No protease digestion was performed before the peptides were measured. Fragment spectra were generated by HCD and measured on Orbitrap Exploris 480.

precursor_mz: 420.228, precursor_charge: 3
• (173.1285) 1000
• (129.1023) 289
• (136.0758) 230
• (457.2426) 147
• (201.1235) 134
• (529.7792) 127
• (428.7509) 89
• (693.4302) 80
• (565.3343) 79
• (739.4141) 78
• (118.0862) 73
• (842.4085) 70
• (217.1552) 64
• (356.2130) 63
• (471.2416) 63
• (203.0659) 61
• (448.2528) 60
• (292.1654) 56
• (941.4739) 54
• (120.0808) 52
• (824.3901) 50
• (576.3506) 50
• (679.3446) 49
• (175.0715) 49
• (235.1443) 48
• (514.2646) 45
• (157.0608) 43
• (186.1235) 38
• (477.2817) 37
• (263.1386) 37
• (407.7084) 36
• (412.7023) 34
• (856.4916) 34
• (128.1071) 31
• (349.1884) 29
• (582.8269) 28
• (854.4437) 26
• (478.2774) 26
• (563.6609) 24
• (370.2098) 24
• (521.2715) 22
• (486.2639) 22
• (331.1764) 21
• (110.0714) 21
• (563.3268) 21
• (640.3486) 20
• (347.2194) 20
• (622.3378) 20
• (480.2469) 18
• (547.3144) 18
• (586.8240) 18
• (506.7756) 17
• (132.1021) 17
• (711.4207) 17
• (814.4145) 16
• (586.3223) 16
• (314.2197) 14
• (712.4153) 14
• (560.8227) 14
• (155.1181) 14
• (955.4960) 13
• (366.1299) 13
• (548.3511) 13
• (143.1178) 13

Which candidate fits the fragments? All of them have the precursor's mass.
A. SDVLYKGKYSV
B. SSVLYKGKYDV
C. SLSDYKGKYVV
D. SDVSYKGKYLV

The answer is C, SLSDYKGKYVV. Matched b and y ion counts: 3 for A, 3 for B, 11 for C and 3 for D.

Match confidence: confident
Annotation:
118.0862: y(1)+
217.1552: y(2)+
565.3343: y(5)+
693.4302: y(6)+
347.2194: y(6)++
856.4916: y(7)+
428.7509: y(7)++
486.2639: y(8)++
529.7792: y(9)++
586.3223: y(10)++
201.1235: b(2)+
521.2715: y(9)-NH3++
173.1285: a(2)+
175.0715: internal SD-CO
186.1235: internal KG
203.0659: internal SD
235.1443: internal YV-CO
263.1386: internal YV
292.1654: internal YK
314.2197: internal KGK
349.1884: internal YKG
366.1299: internal SDY
448.2528: internal GKYV
477.2817: internal YKGK
136.0758: imm Y
586.8240: y(10)++ 13C